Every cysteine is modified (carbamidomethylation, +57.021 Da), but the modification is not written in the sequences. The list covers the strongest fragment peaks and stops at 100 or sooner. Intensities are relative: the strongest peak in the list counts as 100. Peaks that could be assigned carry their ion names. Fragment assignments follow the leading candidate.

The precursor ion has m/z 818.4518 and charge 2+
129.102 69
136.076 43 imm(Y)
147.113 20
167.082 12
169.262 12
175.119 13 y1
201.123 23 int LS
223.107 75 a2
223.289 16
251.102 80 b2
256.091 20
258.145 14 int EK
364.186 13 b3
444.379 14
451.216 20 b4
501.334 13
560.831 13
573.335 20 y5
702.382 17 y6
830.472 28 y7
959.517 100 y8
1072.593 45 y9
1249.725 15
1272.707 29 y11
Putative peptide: SYLSLLEKEGELVR, 99%
Modified residues: none
Chemical formula: C73H122N18O24
Mass error: +0.7 ppm
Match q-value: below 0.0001
Organism: Nitrososphaera viennensis
Measured neutral mass: 1634.889 Da

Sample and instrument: Organism: Nitrososphaera viennensis EN76. The sample: strain: EN76; material: cells; treatment: copper limitation (TETA chelator); time: 13 days; extract: TRIzol protein extract. Protein digestion was performed with trypsin. MS/MS acquired on Q Exactive Plus. Note that fragments of known charge are reported as if singly charged.